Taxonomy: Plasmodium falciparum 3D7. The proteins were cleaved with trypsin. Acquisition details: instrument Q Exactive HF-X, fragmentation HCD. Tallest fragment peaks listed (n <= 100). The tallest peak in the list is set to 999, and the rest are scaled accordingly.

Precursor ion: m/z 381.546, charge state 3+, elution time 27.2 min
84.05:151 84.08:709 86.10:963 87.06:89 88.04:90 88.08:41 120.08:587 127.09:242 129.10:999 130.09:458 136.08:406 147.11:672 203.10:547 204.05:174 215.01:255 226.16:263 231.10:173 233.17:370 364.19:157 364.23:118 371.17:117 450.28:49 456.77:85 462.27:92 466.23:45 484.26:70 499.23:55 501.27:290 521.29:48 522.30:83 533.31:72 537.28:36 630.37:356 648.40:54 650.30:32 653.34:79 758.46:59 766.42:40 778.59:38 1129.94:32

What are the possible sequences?
TEGPKPAAMIK (confident, 99%)

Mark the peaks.
ion	m/z
y1 +K	147.11
y4 +AMI	462.27
y5 +A	533.31
y6 +P	630.37
y7 +K	758.46
y9^2+ +GP	456.77
y10^2+ +E	521.29
b2 +TE	231.10
y1-18	129.10
y1-17	130.09
a2	203.10
internal PAAM	371.17
internal PAAMI	484.26
imm(E-18)	84.05
imm(K-17)	84.08
imm(L/I)	86.10

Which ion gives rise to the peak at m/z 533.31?
What appears at m/z 533.31 is y5, namely the last 5 residues (AAMIK), charge 1+.

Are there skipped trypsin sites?
Zero missed sites.